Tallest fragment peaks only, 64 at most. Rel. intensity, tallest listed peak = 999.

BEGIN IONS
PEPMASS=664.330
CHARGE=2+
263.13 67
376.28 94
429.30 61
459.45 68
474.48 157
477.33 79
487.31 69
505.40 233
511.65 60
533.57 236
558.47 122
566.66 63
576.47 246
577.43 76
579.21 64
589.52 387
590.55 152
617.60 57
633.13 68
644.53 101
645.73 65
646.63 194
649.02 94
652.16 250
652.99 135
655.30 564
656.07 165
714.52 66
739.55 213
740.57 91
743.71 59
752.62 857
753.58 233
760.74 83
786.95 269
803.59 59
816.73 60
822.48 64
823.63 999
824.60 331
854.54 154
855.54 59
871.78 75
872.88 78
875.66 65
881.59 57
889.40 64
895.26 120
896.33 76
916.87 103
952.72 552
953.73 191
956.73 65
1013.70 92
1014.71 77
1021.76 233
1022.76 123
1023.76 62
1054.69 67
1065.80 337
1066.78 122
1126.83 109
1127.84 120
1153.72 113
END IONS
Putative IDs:
#1 FDLEAYDSLVR, probability 99%
Molecular formula: C60H90N14O20
Intensity explained: 65%
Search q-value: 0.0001
Precursor neutral mass: 1326.645 Da
Peaks accounted for:
- y4, 474.48
- y5, 589.52
- y6, 752.62
- y7, 823.63
- y8, 952.72
- y9, 1065.80
- y9++, 533.57
- b3, 376.28
- b4, 505.40
- b5, 576.47
- b6, 739.55
- b7, 854.54
- b9, 1054.69
- b10, 1153.72
- b4-H2O, 487.31
- b5-H2O, 558.47
- a4, 477.33
- precursor-H2O++, 655.30
- b5 M+1, 577.43
- y5 M+1, 590.55
- b6 M+1, 740.57
- y6 M+1, 753.58
- y7 M+1, 824.60
- b7 M+1, 855.54
- y8 M+1, 953.73
- y9 M+1, 1066.78

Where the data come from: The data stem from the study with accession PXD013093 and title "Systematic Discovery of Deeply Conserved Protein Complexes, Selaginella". Sample organism: Selaginella moellendorffii. Conditions of this sample: run type: fraction series; material: green tissue; extract: native protein extract, size exclusion chromatography; fraction: SEC fraction 20. The digestion used trypsin. Data were collected on Orbitrap Fusion Lumos. MS2 resolution: low (0.5 m/z tolerance).